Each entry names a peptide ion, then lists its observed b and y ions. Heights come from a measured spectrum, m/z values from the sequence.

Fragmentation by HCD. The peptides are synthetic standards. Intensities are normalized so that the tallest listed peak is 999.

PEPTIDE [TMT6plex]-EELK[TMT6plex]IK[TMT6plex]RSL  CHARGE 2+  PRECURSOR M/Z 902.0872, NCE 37
359.213 (649) b1 / 375.235 (230) y3 / 488.255 (709) b2 / 601.339 (230) b3 / 601.921 (220) y6^2+ / 658.463 (889) y7^2+
714.973 (270) b6^2+ / 722.984 (999) y8^2+ / 732.493 (250) y4 / 793.024 (819) b7^2+ / 836.540 (430) b8^2+ / 958.597 (390) b4
1071.681 (210) b5 / 1202.835 (190) y6 / 1315.919 (280) y7 / 1428.939 (90) b6 / 1444.962 (200) y8

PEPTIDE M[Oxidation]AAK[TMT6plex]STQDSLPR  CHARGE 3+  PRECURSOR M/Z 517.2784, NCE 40
175.119 (539) y1 / 219.080 (380) b2 / 272.172 (420) y2 / 290.117 (130) b3 / 324.191 (40) b4^2+ / 385.256 (70) y3
472.288 (999) y4 / 587.315 (450) y5 / 630.859 (280) y9^2+ / 666.378 (280) y10^2+ / 701.896 (120) y11^2+ / 715.373 (370) y6
816.421 (250) y7 / 903.453 (320) y8

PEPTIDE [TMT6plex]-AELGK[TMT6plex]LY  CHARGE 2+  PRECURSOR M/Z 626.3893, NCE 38
295.165 (20) y2 / 301.207 (579) b1 / 430.250 (999) b2 / 479.310 (739) b5^2+ / 535.852 (470) b6^2+ / 543.334 (400) b3
600.355 (230) b4 / 652.423 (130) y3 / 709.445 (470) y4 / 822.529 (350) y5 / 951.571 (250) y6